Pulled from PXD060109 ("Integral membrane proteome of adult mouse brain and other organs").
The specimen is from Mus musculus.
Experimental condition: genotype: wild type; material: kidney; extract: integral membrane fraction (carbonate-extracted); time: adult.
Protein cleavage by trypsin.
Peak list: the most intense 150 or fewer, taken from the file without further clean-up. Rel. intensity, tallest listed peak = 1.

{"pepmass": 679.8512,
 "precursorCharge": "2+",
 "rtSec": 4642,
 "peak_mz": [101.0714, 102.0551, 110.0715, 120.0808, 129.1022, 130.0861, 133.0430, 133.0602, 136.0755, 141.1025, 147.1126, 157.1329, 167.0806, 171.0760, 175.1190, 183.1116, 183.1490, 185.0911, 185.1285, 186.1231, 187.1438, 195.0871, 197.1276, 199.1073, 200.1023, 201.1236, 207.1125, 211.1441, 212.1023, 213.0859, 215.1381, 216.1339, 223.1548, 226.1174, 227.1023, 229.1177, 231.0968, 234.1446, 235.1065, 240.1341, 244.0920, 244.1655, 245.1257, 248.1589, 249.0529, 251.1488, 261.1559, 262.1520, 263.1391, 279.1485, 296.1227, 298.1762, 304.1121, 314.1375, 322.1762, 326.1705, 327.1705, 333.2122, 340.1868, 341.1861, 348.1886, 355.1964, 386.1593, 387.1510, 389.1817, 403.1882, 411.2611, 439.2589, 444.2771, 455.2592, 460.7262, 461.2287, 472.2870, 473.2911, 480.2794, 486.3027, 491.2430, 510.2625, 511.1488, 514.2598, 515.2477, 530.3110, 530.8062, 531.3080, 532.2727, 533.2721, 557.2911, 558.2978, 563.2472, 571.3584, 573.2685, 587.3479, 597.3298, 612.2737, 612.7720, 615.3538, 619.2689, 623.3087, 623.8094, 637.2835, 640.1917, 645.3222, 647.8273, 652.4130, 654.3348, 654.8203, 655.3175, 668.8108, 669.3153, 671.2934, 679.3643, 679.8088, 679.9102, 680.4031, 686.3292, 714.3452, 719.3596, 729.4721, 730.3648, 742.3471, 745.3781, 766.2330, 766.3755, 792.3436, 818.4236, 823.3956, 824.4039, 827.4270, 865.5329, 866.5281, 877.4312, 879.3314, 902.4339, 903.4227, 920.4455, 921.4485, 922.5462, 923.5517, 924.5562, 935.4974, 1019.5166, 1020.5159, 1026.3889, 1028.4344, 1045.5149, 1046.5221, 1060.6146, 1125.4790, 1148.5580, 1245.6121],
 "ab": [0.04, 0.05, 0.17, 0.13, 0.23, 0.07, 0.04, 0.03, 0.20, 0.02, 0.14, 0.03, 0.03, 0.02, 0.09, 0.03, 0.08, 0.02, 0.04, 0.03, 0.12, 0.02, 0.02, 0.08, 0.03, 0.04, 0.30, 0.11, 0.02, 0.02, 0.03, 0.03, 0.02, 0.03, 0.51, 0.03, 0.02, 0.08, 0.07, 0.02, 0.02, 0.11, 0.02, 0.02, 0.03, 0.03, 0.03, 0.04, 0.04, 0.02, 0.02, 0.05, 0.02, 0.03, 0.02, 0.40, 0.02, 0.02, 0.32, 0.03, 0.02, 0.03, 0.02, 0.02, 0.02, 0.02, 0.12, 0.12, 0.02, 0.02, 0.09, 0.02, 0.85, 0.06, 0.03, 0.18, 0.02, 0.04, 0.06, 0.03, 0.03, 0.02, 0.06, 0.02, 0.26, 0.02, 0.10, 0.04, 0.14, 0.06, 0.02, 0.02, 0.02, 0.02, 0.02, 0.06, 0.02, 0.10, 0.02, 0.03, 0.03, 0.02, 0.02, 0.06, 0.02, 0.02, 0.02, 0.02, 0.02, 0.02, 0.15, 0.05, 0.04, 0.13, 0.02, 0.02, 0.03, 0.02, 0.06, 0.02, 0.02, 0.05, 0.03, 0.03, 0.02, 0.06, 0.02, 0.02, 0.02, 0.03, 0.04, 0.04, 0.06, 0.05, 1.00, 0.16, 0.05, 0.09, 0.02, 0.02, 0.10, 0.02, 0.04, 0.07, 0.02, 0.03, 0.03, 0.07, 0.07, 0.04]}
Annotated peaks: 147.1126 y1 +K, 261.1559 y2 +N, 348.1886 y3 +S, 532.2727 y5 +PS, 766.3755 y7 +SF, 823.3956 y8 +G, 920.4455 y9 +P, 460.7262 y9^2, 1019.5166 y10 +V, 510.2625 y10^2, 1148.5580 y11 +E, 1245.6121 y12 +P, 623.3087 y12^2, 211.1441 b2 +IP, 340.1868 b3 +E, 439.2589 b4 +V, 827.4270 b8, 129.1022 y1-H2O, 130.0861 y1-NH3, 514.2598 y5-H2O, 515.2477 y5-NH3, 902.4339 y9-H2O, 903.4227 y9-NH3, 322.1762 b3-H2O, 183.1490 a2, 411.2611 a4, 326.1705 int. PEV, 389.1817 int. PGSF, 573.2685 int. PGSFPS, 102.0551 immonium E, 120.0808 immonium F, 327.1705 int. PEV 13C, 461.2287 y9^2 13C, 533.2721 y5 13C, 623.8094 y12^2 13C, 824.4039 y8 13C, 921.4485 y9 13C, 1020.5159 y10 13C
Candidates:
* IPEVPGSFPSSNK, probability 0.99
Elemental formula: C61H95N15O20
Theoretical neutral mass: 1357.6878 Da
Cleavages seen: 10 of 12
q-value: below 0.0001
Species: Mus musculus
Observed mass: 1357.688 Da